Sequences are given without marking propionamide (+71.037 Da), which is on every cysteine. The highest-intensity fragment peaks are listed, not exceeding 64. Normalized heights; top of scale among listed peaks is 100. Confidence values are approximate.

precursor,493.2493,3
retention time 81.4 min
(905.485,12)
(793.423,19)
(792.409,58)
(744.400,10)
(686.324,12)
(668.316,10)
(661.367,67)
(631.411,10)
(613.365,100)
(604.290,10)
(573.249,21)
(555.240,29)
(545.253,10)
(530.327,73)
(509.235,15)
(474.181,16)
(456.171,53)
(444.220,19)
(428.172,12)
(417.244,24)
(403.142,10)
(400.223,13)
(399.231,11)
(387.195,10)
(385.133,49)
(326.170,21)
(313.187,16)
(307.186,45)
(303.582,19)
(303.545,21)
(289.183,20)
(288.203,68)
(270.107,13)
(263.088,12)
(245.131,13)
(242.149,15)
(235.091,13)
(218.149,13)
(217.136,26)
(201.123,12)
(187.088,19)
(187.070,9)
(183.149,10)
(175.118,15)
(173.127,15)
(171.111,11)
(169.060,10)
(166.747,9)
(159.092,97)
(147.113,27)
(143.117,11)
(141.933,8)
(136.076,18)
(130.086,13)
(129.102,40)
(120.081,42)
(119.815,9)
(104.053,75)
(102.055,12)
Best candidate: EGTDAVIMMLQAAK
Probability correct: 99%
Not ruled out: none close
Mods: none
Chemical formula: C62H108N16O21S2
Matched intensity: 56%
Cleavages seen: 11 of 13
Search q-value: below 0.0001
Protein match: Isoleucine--tRNA ligase, mitochondrial (IARS2, G3MWG4)
Protein's organism: Bos taurus
Observed mass: 1476.726 Da
Annotated peaks: 102.055 = a1; 104.053 = imm. M; 129.102 = y1-18; 130.086 = y1-17; 143.117 = internal AV-28; 147.113 = y1; 169.060 = b2-18; 171.111 = internal AV; 187.070 = b2; 201.123 = y2-17; 217.136 = internal IM-28; 218.149 = y2; 235.091 = internal MM-28; 242.149 = internal LQ; 245.131 = internal IM; 263.088 = internal MM; 270.107 = b3-18; 289.183 = y3; 313.187 = internal LQA; 385.133 = b4-18; 399.231 = y4-18; 403.142 = b4; 417.244 = y4; 456.171 = b5-18; 474.181 = b5; 530.327 = y5; 545.253 = a6; 555.240 = b6-18; 573.249 = b6; 661.367 = y6; 668.316 = b7-18; 686.324 = b7; 792.409 = y7; 905.485 = y8

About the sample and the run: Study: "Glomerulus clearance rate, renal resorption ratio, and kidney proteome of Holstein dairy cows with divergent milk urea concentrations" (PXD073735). The sample was obtained from Bos taurus. The sample: strain: German Holstein; material: kidney cortex and medulla; medium: total mixed ration, 15% crude protein. Enzymatic digestion was performed using trypsin. Data acquired on Q Exactive HF.